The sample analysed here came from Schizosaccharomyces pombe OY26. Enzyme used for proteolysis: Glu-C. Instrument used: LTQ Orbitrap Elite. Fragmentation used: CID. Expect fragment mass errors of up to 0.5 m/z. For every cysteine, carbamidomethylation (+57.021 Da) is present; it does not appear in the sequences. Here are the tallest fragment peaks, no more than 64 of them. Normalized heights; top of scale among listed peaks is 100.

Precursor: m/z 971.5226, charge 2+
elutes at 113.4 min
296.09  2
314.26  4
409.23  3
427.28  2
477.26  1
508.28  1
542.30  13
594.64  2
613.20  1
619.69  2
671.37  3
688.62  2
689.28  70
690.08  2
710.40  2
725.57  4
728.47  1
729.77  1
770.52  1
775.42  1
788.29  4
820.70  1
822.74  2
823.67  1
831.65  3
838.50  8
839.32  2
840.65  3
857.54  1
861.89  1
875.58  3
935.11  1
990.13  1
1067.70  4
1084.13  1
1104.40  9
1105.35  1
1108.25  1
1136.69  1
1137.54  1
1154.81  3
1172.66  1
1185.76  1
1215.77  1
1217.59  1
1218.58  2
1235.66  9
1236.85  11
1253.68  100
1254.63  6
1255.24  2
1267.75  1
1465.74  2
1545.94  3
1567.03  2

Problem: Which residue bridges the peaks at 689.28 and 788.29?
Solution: The spacing of 99.01 matches valine (V), whose residue mass is 99.07.

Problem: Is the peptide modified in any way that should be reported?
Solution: Modifications to report: none.

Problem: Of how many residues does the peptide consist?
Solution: 18 residues long.

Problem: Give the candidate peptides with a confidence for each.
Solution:
1. GLILSKLINDSVPDTIDE (0.99)

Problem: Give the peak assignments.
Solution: {"689.28": "y(6)", "788.29": "y(7) +V", "875.58": "y(8) +S", "1104.40": "y(10) +ND", "1545.94": "y(14)", "725.57": "b(7)", "838.50": "b(8) +I", "1067.70": "b(10) +ND", "1154.81": "b(11) +S", "1253.68": "b(12) +V", "840.65": "b(16)(2+)", "671.37": "y(6)-H2O", "1235.66": "b(12)-H2O", "1236.85": "b(12)-NH3", "690.08": "y(6) isotope", "839.32": "b(8) isotope", "1105.35": "y(10) isotope", "1254.63": "b(12) isotope"}